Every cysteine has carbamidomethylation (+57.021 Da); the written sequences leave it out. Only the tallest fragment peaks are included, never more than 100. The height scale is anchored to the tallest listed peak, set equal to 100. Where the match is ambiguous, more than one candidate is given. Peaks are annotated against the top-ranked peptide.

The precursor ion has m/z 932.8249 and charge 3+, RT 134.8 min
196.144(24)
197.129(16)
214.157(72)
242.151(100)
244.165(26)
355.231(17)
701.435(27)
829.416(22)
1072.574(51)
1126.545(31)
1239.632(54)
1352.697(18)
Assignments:
244.165,y_2
1072.574,y_10
1126.545,b_11
1239.632,b_12
1352.697,b_13
Possible identities:
1) DSLVSHLTSDALIQMLPTLESGMIPK 0.60
2) other 0.40
Neutral mass: 2795.453 Da

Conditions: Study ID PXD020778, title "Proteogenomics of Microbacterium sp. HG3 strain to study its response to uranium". The biological source of the sample is Microbacterium sp. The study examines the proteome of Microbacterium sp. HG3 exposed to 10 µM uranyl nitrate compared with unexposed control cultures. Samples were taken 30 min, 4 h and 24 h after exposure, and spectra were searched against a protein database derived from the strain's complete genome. Sample details: strain: HG3. Proteolysis was carried out with trypsin. Spectrometer: Q Exactive HF.